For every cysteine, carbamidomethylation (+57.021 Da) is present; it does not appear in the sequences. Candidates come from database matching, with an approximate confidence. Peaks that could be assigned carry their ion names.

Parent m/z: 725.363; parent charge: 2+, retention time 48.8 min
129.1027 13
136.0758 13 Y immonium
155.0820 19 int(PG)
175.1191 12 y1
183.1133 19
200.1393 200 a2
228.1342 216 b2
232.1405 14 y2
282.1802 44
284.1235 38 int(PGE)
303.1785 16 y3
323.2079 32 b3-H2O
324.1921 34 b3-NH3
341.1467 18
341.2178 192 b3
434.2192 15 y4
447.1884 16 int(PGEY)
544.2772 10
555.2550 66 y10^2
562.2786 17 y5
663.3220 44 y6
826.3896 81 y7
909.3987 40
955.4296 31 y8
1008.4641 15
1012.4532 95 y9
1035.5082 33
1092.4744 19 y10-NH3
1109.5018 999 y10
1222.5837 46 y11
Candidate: NLLPGEYTQMAGR
Match confidence: very strong, 99%
Modified residues: none | Chemical formula: C62H100N18O20S | Calculated mass: 1448.7082 Da | Intensity explained: 92% | Cleavages seen: 11 of 12 | Observed mass: 1448.711 Da

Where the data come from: Taxon: Sordaria macrospora. Sample details: strain: R19027 (wild type); genotype: wild type; genome: PRJNA391581; material: mycelium; time: 7 days; medium: BMM liquid medium; method: trypsin digestion, pH 8. enzyme=trypsin.